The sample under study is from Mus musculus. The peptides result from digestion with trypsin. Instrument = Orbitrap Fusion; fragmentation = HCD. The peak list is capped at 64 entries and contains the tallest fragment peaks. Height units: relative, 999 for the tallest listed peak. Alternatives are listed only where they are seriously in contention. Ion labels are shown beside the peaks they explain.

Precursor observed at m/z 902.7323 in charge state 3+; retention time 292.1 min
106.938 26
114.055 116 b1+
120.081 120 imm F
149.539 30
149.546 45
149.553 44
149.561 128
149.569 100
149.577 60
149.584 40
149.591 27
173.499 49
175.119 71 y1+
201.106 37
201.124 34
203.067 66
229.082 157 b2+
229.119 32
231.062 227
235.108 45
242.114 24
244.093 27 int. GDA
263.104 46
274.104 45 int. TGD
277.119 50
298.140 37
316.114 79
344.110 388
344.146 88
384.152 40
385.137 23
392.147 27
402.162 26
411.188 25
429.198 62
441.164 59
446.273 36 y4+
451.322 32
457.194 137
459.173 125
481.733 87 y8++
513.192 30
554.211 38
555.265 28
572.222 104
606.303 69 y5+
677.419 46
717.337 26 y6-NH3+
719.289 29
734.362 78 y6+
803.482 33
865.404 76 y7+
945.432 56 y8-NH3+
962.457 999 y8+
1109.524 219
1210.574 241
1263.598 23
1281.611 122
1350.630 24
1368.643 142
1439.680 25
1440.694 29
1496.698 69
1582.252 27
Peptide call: [Acetyl]-ADEIDFTTGDAGASSTYPMQC[Carbamidomethyl]SALR
Certainty: fairly high, 90%
PTMs: acetylation on the N-terminus and carbamidomethylation on C21; Formula: C112H172N30O44S2; Theoretical neutral mass: 2705.1585 Da; Mass error: +6.1 ppm; Matched intensity: 36%; Bond coverage: 8 of 24; Residues the ladder does not order: E3-Y17, S22-L24